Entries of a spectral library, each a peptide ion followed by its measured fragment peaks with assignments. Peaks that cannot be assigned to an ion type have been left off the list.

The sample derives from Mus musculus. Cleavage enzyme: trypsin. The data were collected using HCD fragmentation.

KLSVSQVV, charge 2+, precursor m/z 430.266
101.071 383 imm. Q
118.086 999 y1
217.154 217 y2
242.186 48 b2
249.157 48 b5-H2O++
313.186 77 b6-H2O++
315.166 82 VSQ internal
329.218 58 b3
400.291 80 a4
402.198 121 SVSQ internal
428.286 285 b4
497.308 227 b5-H2O
515.316 128 b5
615.382 96 a6
625.366 202 b6-H2O
626.348 161 b6-NH3
643.376 820 b6
714.450 120 a7
724.434 72 b7-H2O
725.418 62 b7-NH3
742.445 216 b7
Confidence: 99%

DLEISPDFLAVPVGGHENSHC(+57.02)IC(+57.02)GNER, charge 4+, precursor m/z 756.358
102.055 78 imm. E
120.081 66 imm. F
169.133 36 VP-CO internal
175.119 50 y1
185.092 37 SP internal
197.128 47 VP internal
201.123 590 a2
213.087 126 PD internal
215.139 58 LE-CO internal
229.118 373 b2
243.134 40 LE internal
300.119 71 SPD internal
332.196 33 FLA internal
340.150 45 b3-H2O
358.161 319 b3
360.155 146 PDF internal
447.187 43 SPDF internal
471.245 46 b4
473.239 49 PDFL internal
544.276 135 PDFLA internal
608.262 110 y16+++
635.256 67 y5
643.344 52 PDFLAV internal
748.339 36 y6
785.318 36 y13++
813.828 153 y14++
863.362 58 y15++
902.884 48 y16-H2O++
903.379 127 y16-NH3++
908.370 59 y7
911.888 999 y16++
961.422 177 y17++
996.941 164 y18++
1053.483 79 y19++
1246.506 40 y10
1375.548 37 y11
Confidence: 90%

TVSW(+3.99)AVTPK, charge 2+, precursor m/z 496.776
129.102 118 y1-H2O
130.086 34 y1-NH3
147.113 63 y1
171.113 11 AV internal
173.129 999 a2
201.123 195 b2
226.155 30 y2-H2O
244.166 211 y2
262.119 11 W(+3.99)A internal
272.161 20 AVT internal
278.114 50 SW(+3.99) internal
288.156 11 b3
331.140 16 SW(+3.99)A-H2O internal
345.213 132 y3
349.151 83 SW(+3.99)A internal
426.271 12 y4-H2O
444.282 28 y4
448.219 33 VSW(+3.99)A internal
515.319 58 y5
531.257 37 b5-H2O
549.267 41 b5
688.366 11 y6-NH3
705.393 37 y6
774.414 42 y7-H2O
792.426 340 y7
891.493 12 y8
Confidence: 90%